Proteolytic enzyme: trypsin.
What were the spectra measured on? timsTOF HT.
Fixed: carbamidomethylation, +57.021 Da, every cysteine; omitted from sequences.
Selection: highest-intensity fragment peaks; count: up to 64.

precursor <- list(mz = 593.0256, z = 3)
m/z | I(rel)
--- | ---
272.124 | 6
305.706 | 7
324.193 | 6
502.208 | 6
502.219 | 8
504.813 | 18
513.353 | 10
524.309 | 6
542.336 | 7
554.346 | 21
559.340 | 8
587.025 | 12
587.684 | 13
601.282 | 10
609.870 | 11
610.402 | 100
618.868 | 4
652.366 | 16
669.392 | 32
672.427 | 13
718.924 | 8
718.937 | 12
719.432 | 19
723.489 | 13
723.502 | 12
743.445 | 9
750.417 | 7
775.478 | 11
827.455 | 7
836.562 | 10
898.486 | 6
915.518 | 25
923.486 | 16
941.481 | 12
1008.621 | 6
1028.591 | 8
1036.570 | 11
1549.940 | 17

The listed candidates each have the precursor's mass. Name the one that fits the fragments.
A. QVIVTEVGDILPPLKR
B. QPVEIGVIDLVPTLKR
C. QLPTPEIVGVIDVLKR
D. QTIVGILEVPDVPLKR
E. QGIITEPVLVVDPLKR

A. b and y ions matched: 14 for A, 0 for B, 0 for C, 1 for D and 1 for E.

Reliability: 99%
Assignments: internal VGD (272.124), y5^2+ (305.706), b3-NH3 (324.193), y9^2+ (504.813), y4 (513.353), b5-NH3 (524.309), y10^2+ (554.346), precursor-H2O^3+ (587.025), y11-H2O^2+ (609.870), y5 (610.402), y11^2+ (618.868), b6-H2O (652.366), y12^2+ (669.392), y13^2+ (718.924), y6 (723.489), y14^2+ (775.478), y7 (836.562), b9-H2O (923.486), b9 (941.481), y9 (1008.621), b10-H2O (1036.570), y14 (1549.940)
Another precursor seems to contribute: SALDQLAEIVK [z=2] - y5 (559.340), y6 (672.427), y8 (915.518), y9 (1028.591)